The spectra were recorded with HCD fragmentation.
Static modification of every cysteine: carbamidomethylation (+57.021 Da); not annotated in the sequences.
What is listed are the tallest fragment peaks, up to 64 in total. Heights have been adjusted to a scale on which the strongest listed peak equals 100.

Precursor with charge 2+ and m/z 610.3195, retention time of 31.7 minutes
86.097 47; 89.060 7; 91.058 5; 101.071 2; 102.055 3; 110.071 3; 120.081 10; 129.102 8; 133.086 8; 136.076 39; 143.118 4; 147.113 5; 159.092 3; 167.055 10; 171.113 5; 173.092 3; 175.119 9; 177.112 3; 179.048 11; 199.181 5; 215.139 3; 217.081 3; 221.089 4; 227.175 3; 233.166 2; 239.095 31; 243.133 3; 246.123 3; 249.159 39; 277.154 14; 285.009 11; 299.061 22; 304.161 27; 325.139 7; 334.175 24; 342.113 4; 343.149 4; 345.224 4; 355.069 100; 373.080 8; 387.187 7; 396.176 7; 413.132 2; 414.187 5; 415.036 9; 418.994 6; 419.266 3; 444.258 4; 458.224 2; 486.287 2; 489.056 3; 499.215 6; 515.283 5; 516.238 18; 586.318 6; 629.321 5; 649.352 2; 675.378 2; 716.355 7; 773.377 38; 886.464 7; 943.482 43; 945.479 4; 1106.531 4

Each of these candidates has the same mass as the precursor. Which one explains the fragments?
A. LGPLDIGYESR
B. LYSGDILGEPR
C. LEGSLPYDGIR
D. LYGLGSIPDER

Answer: D
Matched b and y ion counts: 3 for A, 4 for B, 5 for C and 12 for D.

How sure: very high
Identified fragments:
Imm-L/I 86.097
y9+ 943.482
a2+ 249.159
Imm-Y 136.076
y7+ 773.377
y2+ 304.161
b3+ 334.175
y4+ 516.238
b2+ 277.154
y1+ 175.119
y8+ 886.464
y6+ 716.355
y7++ 387.187
y4-NH3+ 499.215
y5+ 629.321
int(GL) 171.113
y10+ 1106.531
int(GL-CO) 143.118
Imm-E 102.055